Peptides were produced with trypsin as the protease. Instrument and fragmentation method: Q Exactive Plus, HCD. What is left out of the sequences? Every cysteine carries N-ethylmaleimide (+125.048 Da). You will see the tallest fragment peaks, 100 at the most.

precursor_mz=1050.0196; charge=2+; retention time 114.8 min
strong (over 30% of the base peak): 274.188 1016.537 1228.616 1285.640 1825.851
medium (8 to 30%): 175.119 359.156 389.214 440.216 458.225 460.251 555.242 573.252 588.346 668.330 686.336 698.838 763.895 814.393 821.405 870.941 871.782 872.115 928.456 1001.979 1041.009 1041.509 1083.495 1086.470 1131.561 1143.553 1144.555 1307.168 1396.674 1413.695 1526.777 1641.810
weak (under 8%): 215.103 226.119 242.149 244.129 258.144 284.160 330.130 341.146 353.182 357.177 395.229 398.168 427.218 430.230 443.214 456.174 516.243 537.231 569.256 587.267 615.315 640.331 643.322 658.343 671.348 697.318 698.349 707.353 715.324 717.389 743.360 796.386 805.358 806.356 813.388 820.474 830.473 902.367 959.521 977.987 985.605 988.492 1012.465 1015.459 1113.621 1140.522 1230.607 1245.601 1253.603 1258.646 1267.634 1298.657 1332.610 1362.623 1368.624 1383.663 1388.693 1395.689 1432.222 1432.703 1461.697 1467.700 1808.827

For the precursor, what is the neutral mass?
2098.025 Da, calculated as (m/z − 1.00728) × 2.

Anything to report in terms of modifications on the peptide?
Yes. Modification(s): deamidation on N11.

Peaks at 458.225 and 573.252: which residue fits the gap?
The gap comes to 115.027. The residue that fits is aspartate (D), residue mass 115.027.

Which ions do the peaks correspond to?
175.119	y1 +R
274.188	y2 +V
389.214	y3 +D
460.251	y4 +A
588.346	y5 +K
717.389	y6 +E
830.473	y7 +I
959.521	y8 +E
1016.537	y9 +G
1131.561	y10 +N[+0.9840]
1228.616	y11 +P
1285.640	y12 +G
643.322	y12++
1413.695	y13 +Q
707.353	y13++
1526.777	y14 +I
763.895	y14++
1641.810	y15 +D
821.405	y15++
870.941	y16++ +V
928.456	y17++ +D
977.987	y18++ +V
244.129	b3 +GSV
359.156	b4 +D
458.225	b5 +V
573.252	b6 +D
686.336	b7 +I
814.393	b8 +Q
1083.495	b11 +GPN[+0.9840]
1140.522	b12 +G
1825.851	b18
1267.634	y12-H2O
1395.689	y13-H2O
1396.674	y13-NH3
698.349	y13-H2O++
698.838	y13-NH3++
226.119	b3-H2O
341.146	b4-H2O
440.216	b5-H2O
555.242	b6-H2O
668.330	b7-H2O
796.386	b8-H2O
1808.827	b18-NH3
430.230	a5
658.343	a7
1041.009	prec-H2O++
1041.509	prec-NH3++
215.103	int. VD
242.149	int. IQ
258.144	int. EK
330.130	int. DVD
357.177	int. DIQ
398.168	int. QGPN[+0.9840]
443.214	int. DVDI

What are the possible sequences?
GSVDVDIQGPN[+0.9840]GEIEKADVR
Assignment confidence: confident, 99%
Other contenders: none

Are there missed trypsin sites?
Yes; the enzyme missed 1, after K16.